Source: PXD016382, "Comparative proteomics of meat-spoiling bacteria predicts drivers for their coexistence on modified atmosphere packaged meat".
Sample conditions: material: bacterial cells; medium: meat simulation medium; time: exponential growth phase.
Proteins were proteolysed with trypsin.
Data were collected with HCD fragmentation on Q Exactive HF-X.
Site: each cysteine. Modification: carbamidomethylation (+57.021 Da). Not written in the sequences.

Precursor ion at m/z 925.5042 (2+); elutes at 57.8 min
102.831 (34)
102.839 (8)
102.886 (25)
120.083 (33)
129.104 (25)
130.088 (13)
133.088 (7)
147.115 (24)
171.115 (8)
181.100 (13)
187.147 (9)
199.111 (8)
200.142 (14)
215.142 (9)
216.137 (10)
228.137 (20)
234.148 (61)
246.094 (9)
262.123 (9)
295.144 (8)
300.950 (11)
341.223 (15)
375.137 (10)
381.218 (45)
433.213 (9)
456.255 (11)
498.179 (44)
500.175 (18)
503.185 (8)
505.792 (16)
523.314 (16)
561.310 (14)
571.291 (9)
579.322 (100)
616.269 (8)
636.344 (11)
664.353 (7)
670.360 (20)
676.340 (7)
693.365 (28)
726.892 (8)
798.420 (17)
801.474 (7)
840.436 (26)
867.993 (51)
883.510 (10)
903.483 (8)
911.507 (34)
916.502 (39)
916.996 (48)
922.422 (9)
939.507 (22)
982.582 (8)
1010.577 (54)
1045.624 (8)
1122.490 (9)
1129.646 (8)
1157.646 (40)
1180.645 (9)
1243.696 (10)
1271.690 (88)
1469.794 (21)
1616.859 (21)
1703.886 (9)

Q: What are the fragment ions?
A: 120.08: immonium F, 129.10: y1-H2O+, 130.09: y1-NH3+, 147.12: y1+, 171.12: internal GL, 181.10: internal PT-H2O, 199.11: internal PT, 200.14: internal VQ-CO, 216.14: y2-H2O+, 228.14: internal VQ, 234.15: y2+, 262.12: internal FN, 341.22: internal LVQ, 381.22: y3+, 433.21: internal PTFS, 456.26: b8++, 505.79: b9++, 561.31: y5-H2O+, 571.29: b5+, 579.32: y5+, 636.34: b11++, 670.36: b6+, 676.34: y6-NH3+, 693.37: y6+, 726.89: b13-NH3++, 798.42: b7+, 840.44: y7+, 867.99: y15++, 883.51: a8+, 911.51: b8+, 916.50: parent-H2O++, 917.00: parent-NH3++, 939.51: y8+, 982.58: a9+, 1010.58: b9+, 1129.65: a10+, 1157.65: b10+, 1180.65: y10+, 1243.70: a11+, 1271.69: b11+, 1469.79: b13+, 1616.86: b14+, 1703.89: b15+

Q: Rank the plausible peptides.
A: DREGLVQIVFNPTFSK [very high]

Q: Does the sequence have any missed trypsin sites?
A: The missed-cleavage count is 1, with no cut after R2.

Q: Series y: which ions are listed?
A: y1, y2, y3, y5, y6, y7, y8, y10 and y15.